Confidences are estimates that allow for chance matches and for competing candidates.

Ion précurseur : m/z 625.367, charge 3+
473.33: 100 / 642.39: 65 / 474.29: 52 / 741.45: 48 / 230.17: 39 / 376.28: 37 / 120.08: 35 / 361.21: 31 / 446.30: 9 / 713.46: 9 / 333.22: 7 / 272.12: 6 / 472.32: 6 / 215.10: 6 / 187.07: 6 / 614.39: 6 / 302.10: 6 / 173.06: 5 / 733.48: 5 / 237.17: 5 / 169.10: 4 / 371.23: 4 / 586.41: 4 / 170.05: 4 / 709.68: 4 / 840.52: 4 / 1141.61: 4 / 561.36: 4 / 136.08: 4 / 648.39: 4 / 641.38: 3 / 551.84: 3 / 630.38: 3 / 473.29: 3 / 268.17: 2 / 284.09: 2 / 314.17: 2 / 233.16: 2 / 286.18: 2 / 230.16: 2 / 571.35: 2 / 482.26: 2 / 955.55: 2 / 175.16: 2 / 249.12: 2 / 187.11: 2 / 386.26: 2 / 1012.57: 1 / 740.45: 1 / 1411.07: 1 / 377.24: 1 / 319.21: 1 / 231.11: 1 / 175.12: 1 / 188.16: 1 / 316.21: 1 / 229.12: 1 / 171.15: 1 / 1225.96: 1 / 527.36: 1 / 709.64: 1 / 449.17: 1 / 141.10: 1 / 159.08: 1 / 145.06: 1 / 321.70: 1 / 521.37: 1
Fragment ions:
mz,ion
376.28,y1 +K[TMT6plex]
473.33,y2 +P
237.17,y2++
586.41,y3 +L
733.48,y4 +F
361.21,b1 +[TMT6plex]-M
474.29,b2 +I
571.35,b3 +P
642.39,b4 +A
741.45,b5 +V
840.52,b6 +V
955.55,b7 +D
1012.57,b8 +G
1141.61,b9 +E
333.22,a1
446.30,a2
614.39,a4
713.46,a5
141.10,int PA-CO
145.06,int DG-CO
159.08,int GE-CO
169.10,int PA
173.06,int DG
187.07,int GE
187.11,int VD-CO
215.10,int VD
268.17,int PAV
272.12,int VDG
284.09,int DGE-H2O
302.10,int DGE
314.17,int VVD
449.17,int DGEF
482.26,int PAVVD
120.08,imm F
230.17,intact tag
Hits: {"[TMT6plex]-MIPAVVDGEFLPK[TMT6plex]": "99%"}
Mods: a TMT 6/10/11-plex tag on the N-terminus and a TMT 6/10/11-plex tag on K13
Chemical formula: C82[13C]8H146N16[15N]2O22S
Calculated monoisotopic mass: 1873.0789 Da
Bonds covered: 12 of 12
Organism: Mus musculus
Neutral mass: 1873.079 Da

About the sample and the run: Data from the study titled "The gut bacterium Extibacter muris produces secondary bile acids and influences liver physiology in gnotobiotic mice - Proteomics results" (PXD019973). Species: Mus musculus. Recorded for this sample: material: liver. The enzyme used for digestion was trypsin. What were the spectra measured on? Q Exactive HF.